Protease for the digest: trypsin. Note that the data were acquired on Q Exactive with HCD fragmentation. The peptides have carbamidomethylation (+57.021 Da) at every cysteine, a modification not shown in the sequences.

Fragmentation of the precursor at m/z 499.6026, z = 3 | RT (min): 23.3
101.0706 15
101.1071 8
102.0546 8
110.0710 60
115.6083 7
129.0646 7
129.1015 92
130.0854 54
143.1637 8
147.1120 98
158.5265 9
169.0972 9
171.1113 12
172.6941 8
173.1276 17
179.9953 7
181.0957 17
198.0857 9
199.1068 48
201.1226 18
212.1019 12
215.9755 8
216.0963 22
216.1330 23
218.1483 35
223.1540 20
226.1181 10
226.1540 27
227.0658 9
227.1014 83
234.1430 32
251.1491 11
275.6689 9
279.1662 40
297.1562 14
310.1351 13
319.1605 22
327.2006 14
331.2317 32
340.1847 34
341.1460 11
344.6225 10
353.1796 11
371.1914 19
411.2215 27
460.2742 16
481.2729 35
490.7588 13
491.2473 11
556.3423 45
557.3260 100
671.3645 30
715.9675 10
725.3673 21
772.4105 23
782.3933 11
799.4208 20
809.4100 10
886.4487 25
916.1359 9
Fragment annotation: 147.11 is y1; 218.15 is y2; 331.23 is y3; 460.27 is y4; 557.33 is y5; 279.17 is y5²⁺; 671.36 is y6; 772.41 is y7; 226.15 is b2; 327.20 is b3; 129.10 is y1-H2O; 130.09 is y1-NH3; 201.12 is y2-NH3; 491.25 is y9-NH3²⁺; 481.27 is b5-H2O; 101.11 is a1; 340.18 is int PEI; 341.15 is int NPE; 371.19 is int PTAT; 411.22 is int PEIA; 102.05 is E immonium
Best hit: KPTATPETNPEIAK, 99%
Elemental formula: C65H109N17O23 | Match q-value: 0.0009 | Measured neutral mass: 1495.786 Da | Order not fixed by the main ion series: K1-P2, A4-E7